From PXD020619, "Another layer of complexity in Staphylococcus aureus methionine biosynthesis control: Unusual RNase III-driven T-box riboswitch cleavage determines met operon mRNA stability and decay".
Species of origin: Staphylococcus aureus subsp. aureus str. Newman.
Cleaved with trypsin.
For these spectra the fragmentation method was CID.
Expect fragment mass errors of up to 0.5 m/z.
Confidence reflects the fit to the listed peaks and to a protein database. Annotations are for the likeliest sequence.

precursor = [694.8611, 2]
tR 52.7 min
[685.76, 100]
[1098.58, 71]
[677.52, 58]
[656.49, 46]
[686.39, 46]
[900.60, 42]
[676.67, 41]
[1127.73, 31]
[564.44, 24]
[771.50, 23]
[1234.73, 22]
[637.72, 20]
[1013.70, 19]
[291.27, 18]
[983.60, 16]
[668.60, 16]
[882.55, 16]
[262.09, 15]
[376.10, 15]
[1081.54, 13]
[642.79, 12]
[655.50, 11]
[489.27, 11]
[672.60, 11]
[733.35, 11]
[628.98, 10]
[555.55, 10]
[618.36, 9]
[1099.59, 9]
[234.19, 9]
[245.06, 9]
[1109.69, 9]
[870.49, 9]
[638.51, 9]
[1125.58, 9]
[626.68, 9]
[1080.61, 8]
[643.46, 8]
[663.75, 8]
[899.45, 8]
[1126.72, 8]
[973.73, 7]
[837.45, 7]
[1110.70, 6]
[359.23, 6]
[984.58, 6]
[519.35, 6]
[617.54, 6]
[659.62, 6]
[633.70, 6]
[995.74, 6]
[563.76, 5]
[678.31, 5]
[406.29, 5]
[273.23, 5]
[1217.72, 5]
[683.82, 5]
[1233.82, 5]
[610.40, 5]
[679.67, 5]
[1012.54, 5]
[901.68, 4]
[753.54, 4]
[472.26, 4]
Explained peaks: 234.19 a2 | 245.06 b2-17 | 262.09 b2 | 273.23 y2-18 | 291.27 y2 | 359.23 b3-17 | 376.10 b3 | 406.29 y3 | 472.26 b4-17 | 489.27 b4 | 519.35 y4 | 555.55 y9-18(2+) | 564.44 y9(2+) | 618.36 b5 | 656.49 y5 | 685.76 prec-18(2+) | 733.35 b6 | 753.54 y6-18 | 771.50 y6 | 870.49 b7 | 882.55 y7-18 | 900.60 y7 | 901.68 y7 13C | 983.60 b8 | 984.58 b8 13C | 995.74 y8-18 | 1013.70 y8 | 1080.61 b9-18 | 1081.54 b9-17 | 1098.58 b9 | 1099.59 b9 13C | 1109.69 y9-18 | 1127.73 y9 | 1217.72 b10-17 | 1234.73 b10
Sequence: NFNIEDHIDK(+8)K(+8) [secure, 99%]
Modified residues: a heavy SILAC label on K10 and a heavy SILAC label on K11
Monoisotopic mass: 1387.7067 Da
Error: +0.7 ppm
Intensity explained: 63%
Neutral mass: 1387.708 Da
Order not shown by the fragments: N1-F2